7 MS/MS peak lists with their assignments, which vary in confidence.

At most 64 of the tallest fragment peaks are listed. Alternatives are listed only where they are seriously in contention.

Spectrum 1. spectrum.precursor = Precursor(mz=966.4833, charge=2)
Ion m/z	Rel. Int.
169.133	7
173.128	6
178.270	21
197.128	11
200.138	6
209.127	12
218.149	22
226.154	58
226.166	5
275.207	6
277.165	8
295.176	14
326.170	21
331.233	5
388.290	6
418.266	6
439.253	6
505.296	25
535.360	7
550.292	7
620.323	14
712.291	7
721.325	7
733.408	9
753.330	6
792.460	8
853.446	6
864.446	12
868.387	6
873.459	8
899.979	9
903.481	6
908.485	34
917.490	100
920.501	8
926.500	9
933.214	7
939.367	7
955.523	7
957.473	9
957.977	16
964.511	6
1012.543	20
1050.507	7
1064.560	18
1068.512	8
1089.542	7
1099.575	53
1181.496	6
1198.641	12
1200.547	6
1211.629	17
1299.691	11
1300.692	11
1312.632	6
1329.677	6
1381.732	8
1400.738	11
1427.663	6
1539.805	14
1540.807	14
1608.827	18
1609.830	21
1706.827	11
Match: KPS(+79.97)GTGLFSLMIDSSIAK
Confidence in the match: high, 95%
Close rivals: none
Precursor mass error: +2.3 ppm
Backbone bonds with an ion: 12 of 17
Peaks accounted for: y2 (218.149); y3 (331.233); y4 (418.266); y5 (505.296); y6 (620.323); y7 (733.408); y8 (864.446); y10 (1064.560); y11 (1211.629); y13 (1381.732); y15 (1539.805); b2 (226.154); b7 (721.325); b8 (868.387); b10 (1068.512); b12 (1312.632); b13 (1427.663); y2-H2O (200.138); y16-H3PO4 (1608.827); y17-H3PO4(2+) (853.446); b2-NH3 (209.127); b3-H3PO4 (295.176); b10-H2O (1050.507); b13-H3PO4 (1329.677); parent-H3PO4(2+) (917.490); parent-H2O(2+) (957.473); parent-H2O(2+) M+1 (957.977); y15 M+1 (1540.807); y16-H3PO4 M+1 (1609.830)

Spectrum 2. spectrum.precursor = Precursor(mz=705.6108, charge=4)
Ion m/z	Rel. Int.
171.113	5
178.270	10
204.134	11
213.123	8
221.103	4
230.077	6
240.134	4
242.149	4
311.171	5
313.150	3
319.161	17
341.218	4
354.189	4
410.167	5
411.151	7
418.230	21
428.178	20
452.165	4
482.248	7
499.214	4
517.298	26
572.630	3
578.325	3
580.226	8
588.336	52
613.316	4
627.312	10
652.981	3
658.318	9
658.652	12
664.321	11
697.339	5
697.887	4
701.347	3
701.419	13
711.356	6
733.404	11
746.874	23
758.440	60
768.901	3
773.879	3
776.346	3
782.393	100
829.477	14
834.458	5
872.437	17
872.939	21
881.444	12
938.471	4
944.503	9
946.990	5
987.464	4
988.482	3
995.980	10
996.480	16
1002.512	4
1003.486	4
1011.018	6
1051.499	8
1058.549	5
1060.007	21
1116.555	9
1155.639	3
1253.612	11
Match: RNT(+79.97)QPVLNLHPAAAPTNDAGLAVVDGK
Confidence in the match: very high, 99%
Close rivals: none
Precursor mass error: +0.5 ppm
Backbone bonds with an ion: 18 of 26
Peaks accounted for: y2 (204.134); y3 (319.161); y4 (418.230); y5 (517.298); y6 (588.336); y7 (701.419); y8 (758.440); y9 (829.477); y10 (944.503); y11 (1058.549); b3 (452.165); b4 (580.226); b6 (776.346); b9 (1116.555); b10 (1253.612); b10(2+) (627.312); b12(2+) (711.356); b13(2+) (746.874); b14(2+) (782.393); b16(2+) (881.444); b17(2+) (938.471); b18(2+) (995.980); b20(2+) (1060.007); b3-H3PO4 (354.189); b4-H3PO4 (482.248); b10-H3PO4 (1155.639); b10-H3PO4(2+) (578.325); b13-H3PO4(2+) (697.887); b14-H3PO4(2+) (733.404); b14-NH3(2+) (773.879); b18-H3PO4(2+) (946.990); b18-NH3(2+) (987.464); b20-H3PO4(2+) (1011.018); b20-NH3(2+) (1051.499); parent-NH3(4+) (701.347); GL internal (171.113); ND internal (230.077); PAA internal (240.134); AGL internal (242.149); PAAA internal (311.171); PTN internal (313.150); LNL internal (341.218); PTND internal (428.178); PTNDA internal (499.214); b18(2+) M+1 (996.480)

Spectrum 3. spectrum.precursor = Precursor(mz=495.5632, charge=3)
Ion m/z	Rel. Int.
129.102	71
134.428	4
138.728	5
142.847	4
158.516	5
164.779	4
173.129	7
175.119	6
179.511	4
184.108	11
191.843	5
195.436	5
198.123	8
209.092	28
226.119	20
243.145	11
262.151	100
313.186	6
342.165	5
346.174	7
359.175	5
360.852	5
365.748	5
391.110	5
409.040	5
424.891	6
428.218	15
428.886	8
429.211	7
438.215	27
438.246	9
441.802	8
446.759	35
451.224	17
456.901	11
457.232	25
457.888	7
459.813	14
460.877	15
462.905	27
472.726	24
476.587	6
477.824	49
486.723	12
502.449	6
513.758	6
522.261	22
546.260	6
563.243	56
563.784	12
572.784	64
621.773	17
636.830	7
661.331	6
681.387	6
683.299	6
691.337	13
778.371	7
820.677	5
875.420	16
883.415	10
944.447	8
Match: NKTVS(+79.97)PSKGEDSR
Confidence in the match: very high, 99%
Close rivals: none
Precursor mass error: +0.7 ppm
Backbone bonds with an ion: 7 of 12
Peaks accounted for: y1 (175.119); y2 (262.151); y5 (563.243); y6 (691.337); y6(2+) (346.174); y7 (778.371); y8 (875.420); y8(2+) (438.215); y11(2+) (621.773); b2 (243.145); y8-H2O(2+) (429.211); y9-H3PO4 (944.447); y9-H3PO4(2+) (472.726); y10-H3PO4(2+) (522.261); y11-H3PO4(2+) (572.784); y12-H3PO4(2+) (636.830); b2-NH3 (226.119); parent-H3PO4(3+) (462.905); PSK internal (313.186)

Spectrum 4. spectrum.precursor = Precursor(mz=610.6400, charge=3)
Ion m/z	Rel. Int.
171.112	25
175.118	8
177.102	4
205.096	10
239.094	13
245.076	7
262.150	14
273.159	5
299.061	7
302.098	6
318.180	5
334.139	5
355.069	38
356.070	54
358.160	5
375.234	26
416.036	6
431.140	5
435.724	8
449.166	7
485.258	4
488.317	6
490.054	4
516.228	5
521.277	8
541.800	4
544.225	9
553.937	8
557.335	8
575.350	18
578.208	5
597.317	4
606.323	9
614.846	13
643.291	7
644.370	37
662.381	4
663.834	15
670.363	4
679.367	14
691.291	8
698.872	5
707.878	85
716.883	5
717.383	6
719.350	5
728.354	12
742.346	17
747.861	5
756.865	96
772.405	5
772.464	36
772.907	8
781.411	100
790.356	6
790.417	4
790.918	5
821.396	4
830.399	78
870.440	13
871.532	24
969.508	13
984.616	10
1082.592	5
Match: GLFGEDELVKS(+79.97)SILSR
Confidence in the match: high, 85%
Close rivals: GLFGEDELVKSS(+79.97)ILSR (very low, 10%)
Precursor mass error: +0.5 ppm
Backbone bonds with an ion: 13 of 15
Peaks accounted for, assuming the first: y1 (175.118); y2 (262.150); y3 (375.234); y4 (488.317); y5 (575.350); y6 (742.346); y7 (870.440); y7(2+) (435.724); y8 (969.508); y8(2+) (485.258); y9 (1082.592); y9(2+) (541.800); y10(2+) (606.323); y11(2+) (663.834); y13(2+) (756.865); y14(2+) (830.399); y14(3+) (553.937); b2 (171.112); b3 (318.180); y5-H2O (557.335); y6-H3PO4 (644.370); y7-H3PO4 (772.464); y8-H3PO4 (871.532); y9-H3PO4 (984.616); y10-H2O(2+) (597.317); y11-H3PO4(2+) (614.846); y13-H3PO4(2+) (707.878); y13-H2O(2+) (747.861); y14-H3PO4(2+) (781.411); y14-H2O(2+) (821.396); FG-CO internal (177.102); FG internal (205.096); ED internal (245.076); GED internal (302.098); FGE internal (334.139); DEL internal (358.160); GEDE internal (431.140); FGED internal (449.166)

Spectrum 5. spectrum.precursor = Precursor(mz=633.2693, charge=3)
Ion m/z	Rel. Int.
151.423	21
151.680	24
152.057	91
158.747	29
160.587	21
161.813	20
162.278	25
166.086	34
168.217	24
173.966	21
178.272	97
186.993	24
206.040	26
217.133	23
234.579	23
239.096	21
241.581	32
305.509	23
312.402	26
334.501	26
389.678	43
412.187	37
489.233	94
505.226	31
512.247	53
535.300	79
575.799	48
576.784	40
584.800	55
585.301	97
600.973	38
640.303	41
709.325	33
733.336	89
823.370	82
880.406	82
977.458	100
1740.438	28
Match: unidentified

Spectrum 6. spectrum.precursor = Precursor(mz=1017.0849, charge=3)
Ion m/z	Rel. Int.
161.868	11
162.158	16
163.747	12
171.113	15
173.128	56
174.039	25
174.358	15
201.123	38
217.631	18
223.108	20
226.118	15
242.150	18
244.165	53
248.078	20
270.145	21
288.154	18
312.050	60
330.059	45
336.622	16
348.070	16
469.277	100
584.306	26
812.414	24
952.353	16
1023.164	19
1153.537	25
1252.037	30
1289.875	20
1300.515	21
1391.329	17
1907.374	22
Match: unidentified

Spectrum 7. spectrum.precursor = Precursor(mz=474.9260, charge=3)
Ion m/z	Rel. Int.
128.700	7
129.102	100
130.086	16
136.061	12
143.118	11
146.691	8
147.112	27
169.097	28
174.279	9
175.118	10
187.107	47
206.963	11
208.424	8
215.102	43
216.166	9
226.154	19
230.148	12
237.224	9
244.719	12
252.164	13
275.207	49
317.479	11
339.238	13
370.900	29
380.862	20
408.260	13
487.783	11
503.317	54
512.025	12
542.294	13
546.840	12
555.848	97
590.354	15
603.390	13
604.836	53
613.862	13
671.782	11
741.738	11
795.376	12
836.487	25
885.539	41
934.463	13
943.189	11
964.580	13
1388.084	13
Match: VDPKLS(+79.97)ISIDKK
Confidence in the match: very high, 98%
Close rivals: none
Precursor mass error: +2.2 ppm
Backbone bonds with an ion: 5 of 11
Peaks accounted for: y1 (147.112); y2 (275.207); y4 (503.317); y4(2+) (252.164); y5 (590.354); y10(2+) (604.836); b2 (215.102); y1-H2O (129.102); y1-NH3 (130.086); y8-H3PO4 (885.539); y10-H3PO4(2+) (555.848); a2 (187.107); PK internal (226.154); PKL internal (339.238)

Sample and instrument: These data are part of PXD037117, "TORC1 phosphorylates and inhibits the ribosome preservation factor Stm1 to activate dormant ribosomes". Species in the dataset: Saccharomyces cerevisiae and Homo sapiens. Recorded on Orbitrap Fusion Lumos.